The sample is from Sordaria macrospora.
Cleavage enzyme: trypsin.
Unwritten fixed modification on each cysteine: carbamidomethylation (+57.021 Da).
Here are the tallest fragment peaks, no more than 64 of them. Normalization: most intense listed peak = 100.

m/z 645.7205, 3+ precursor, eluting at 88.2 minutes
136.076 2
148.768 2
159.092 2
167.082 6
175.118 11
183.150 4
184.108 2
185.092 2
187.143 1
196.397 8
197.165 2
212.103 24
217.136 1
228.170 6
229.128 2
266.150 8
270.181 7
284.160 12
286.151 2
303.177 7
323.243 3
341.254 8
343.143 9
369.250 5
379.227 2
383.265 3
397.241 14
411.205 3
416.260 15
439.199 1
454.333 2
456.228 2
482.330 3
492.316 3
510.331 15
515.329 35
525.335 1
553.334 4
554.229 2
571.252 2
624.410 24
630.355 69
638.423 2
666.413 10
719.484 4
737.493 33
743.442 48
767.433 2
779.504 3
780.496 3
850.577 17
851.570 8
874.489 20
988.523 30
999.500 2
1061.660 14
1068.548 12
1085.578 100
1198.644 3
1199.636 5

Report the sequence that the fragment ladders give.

The 3+ precursor ion, m/z 645.7205, has neutral mass 1934.140 Da.

Start at 19.018 (water plus a proton) and follow the y series from the C-terminus:
y1 175.118: +156.100 = R
y2 303.177: +128.059 = Q
y3 416.260: +113.083 = L/I
y4 515.329: +99.069 = V
y5 630.355: +115.026 = D
y6 743.442: +113.087 = L/I
y7 874.489: +131.047 = M
y8 988.523: +114.034 = N
y9 1085.578: +97.055 = P
y10 1198.644: +113.066 = L/I
Remainder from the last y ion to MH+: 736.50 = a gap, not read here

Series: b; read from: N-terminus; start: a proton (1.007):
b2 228.170: +227.163 = a gap (could be K + V, in either order)
b3 341.254: +113.084 = L/I
b5 525.335: +184.081 = a gap (could be P + S, in either order)
b6 624.410: +99.075 = V
b7 737.493: +113.083 = L/I
b8 850.577: +113.084 = L/I
b10 1061.660: +211.083 = a gap (could be N + P, in either order)

These singly charged ions give only part of the sequence: (227.163 Da)L(184.081 Da)VLLPNMLDVLQR. L stands for leucine or isoleucine, which have the same mass.

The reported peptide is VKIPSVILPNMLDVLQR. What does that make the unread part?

Gap 227.163 -> VK (227.163)
Gap 184.081 -> PS (184.085)
Its calculated mass is 1934.139 Da, and the precursor gives 1934.140.

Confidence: 0.99
Peaks accounted for: 167.082 PS-H2O internal, 175.118 y1, 184.108 PN-CO internal, 185.092 PS internal, 212.103 PN internal, 228.170 b2, 266.150 PSV-H2O internal, 284.160 PSV internal, 286.151 y2-NH3, 303.177 y2, 323.243 b3-H2O, 341.254 b3, 343.143 PNM internal, 369.250 b7^2+, 397.241 IPSV internal, 416.260 y3, 456.228 LPNM internal, 510.331 PSVIL internal, 515.329 y4, 525.335 b5, 571.252 PNMLD internal, 624.410 b6, 630.355 y5, 719.484 b7-H2O, 737.493 b7, 743.442 y6, 850.577 b8, 874.489 y7, 988.523 y8, 1061.660 b10, 1068.548 y9-NH3, 1085.578 y9, 1198.644 y10